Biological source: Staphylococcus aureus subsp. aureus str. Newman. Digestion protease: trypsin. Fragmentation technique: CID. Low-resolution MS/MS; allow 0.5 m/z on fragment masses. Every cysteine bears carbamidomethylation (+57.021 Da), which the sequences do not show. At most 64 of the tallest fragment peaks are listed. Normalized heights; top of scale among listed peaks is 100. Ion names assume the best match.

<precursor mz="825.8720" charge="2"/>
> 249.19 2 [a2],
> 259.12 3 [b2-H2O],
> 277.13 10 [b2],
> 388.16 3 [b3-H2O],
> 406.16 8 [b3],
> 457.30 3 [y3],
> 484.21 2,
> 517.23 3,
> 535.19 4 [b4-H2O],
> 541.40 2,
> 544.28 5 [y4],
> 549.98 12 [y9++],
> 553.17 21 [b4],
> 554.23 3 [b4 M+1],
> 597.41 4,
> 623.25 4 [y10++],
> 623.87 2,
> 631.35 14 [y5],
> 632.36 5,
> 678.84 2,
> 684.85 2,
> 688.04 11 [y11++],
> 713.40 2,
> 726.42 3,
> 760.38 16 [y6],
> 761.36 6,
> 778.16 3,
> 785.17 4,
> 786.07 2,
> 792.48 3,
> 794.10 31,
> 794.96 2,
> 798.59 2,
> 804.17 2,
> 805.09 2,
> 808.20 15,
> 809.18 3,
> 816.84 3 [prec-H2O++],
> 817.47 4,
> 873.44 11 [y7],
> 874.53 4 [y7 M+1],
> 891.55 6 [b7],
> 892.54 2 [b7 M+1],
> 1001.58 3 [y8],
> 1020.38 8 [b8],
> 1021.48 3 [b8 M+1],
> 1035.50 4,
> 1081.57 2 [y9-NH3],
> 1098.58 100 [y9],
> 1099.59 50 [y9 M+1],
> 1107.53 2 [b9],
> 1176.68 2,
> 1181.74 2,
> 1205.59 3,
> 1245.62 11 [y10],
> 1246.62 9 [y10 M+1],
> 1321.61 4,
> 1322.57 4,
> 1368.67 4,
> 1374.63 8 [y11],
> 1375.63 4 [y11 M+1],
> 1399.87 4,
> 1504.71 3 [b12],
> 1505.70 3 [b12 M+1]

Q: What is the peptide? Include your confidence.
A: FEEM[Oxidation]PQLESSFYK
Probability correct: 99%
Alternative assignments: nothing close

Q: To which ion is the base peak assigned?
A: The ion observed at m/z 1098.58 is y9. It represents the last 9 residues (PQLESSFYK), charge 1+.